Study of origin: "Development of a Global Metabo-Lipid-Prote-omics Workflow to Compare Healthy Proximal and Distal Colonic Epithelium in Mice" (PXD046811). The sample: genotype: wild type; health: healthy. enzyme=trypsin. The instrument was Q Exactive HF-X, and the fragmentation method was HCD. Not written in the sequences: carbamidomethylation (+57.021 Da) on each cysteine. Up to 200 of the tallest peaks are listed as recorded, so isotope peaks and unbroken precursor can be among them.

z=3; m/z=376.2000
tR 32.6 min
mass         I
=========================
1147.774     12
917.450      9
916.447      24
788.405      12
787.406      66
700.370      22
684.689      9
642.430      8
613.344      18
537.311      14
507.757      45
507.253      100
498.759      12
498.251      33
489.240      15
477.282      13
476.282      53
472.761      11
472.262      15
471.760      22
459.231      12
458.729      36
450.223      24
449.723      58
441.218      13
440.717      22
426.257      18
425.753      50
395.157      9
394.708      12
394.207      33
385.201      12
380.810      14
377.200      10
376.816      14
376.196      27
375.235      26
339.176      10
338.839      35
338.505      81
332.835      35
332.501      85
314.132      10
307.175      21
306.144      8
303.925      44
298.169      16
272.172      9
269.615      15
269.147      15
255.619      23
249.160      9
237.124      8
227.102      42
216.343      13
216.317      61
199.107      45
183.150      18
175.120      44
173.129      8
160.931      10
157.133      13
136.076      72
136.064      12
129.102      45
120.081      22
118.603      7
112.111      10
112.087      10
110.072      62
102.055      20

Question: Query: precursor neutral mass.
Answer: The calculation (m/z − 1.00728) × 3 returns 1125.578 Da.

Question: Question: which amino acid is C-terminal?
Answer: R = arginine.

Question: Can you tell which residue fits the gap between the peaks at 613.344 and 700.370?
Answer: Measured gap 87.026 versus residue mass 87.032: a match to serine (S).

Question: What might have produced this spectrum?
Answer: LPESSHTSLR
Posterior probability: 99%

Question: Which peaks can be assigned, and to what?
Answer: 102.055 is E immonium, 110.072 is H immonium, 112.087 is R-NH3 immonium, 175.120 is y1, 183.150 is a2, 199.107 is int(PE-CO), 227.102 is int(PE), 298.169 is y5-H2O++, 307.175 is y5++, 338.505 is y9+++, 338.839 is y9+++ 13C, 339.176 is y9+++ 13C2, 385.201 is y7-H2O++, 394.207 is y7++, 394.708 is y7++ 13C, 449.723 is y8-H2O++, 450.223 is y8-H2O++ 13C, 458.729 is y8++, 459.231 is y8++ 13C, 476.282 is y4, 477.282 is y4 13C, 498.251 is y9-H2O++, 507.253 is y9++, 507.757 is y9++ 13C, 613.344 is y5, 700.370 is y6, 787.406 is y7, 788.405 is y7 13C, 916.447 is y8, 917.450 is y8 13C